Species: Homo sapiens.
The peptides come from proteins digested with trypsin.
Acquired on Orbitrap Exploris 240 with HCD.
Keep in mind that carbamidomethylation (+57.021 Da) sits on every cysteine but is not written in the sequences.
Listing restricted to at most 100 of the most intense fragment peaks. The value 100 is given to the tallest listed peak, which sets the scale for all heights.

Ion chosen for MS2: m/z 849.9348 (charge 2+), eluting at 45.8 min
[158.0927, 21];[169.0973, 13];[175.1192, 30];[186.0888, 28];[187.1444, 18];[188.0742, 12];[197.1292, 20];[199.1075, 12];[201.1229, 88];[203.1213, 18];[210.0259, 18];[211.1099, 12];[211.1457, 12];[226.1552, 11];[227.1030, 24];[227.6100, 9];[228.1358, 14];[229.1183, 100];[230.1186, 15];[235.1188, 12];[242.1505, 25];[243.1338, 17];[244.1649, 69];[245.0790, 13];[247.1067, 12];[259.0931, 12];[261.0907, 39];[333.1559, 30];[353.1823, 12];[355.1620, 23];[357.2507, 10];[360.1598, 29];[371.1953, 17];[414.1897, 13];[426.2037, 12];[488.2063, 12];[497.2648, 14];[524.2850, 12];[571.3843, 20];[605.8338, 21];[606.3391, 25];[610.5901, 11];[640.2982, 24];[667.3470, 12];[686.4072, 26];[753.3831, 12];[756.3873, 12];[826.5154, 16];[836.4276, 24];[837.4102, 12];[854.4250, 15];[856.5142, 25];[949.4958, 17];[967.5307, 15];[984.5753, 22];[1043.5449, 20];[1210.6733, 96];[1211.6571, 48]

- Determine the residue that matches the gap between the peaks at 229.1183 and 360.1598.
  They sit 131.0415 apart, and that matches methionine (M) (residue mass 131.0405).

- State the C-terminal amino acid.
  The residue is lysine (K).

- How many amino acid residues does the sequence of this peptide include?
  The peptide has 15 residues.

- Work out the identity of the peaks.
  y2 +PK	244.1649
y3 +L	357.2507
y5 +LT	571.3843
y6 +D	686.4072
y8 +AV	856.5142
y9 +Q	984.5753
y11 +PE	1210.6733
y11^2+	605.8338
b2 +DL	229.1183
b3 +M	360.1598
y2-H2O	226.1552
b2-H2O	211.1099
a2	201.1229
internal-EP-CO	199.1075
internal-LP	211.1457
internal-EP	227.1030
internal-ME	261.0907
internal-PEQ	355.1620
internal-PEQAVD	640.2982
y11^2+ isotope	606.3391

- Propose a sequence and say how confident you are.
  DLMEPEQAVDLTLPK
ID confidence: confident, 99%

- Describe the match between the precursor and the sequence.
  The m/z should be 849.9346 in theory, so the error is +0.3 ppm.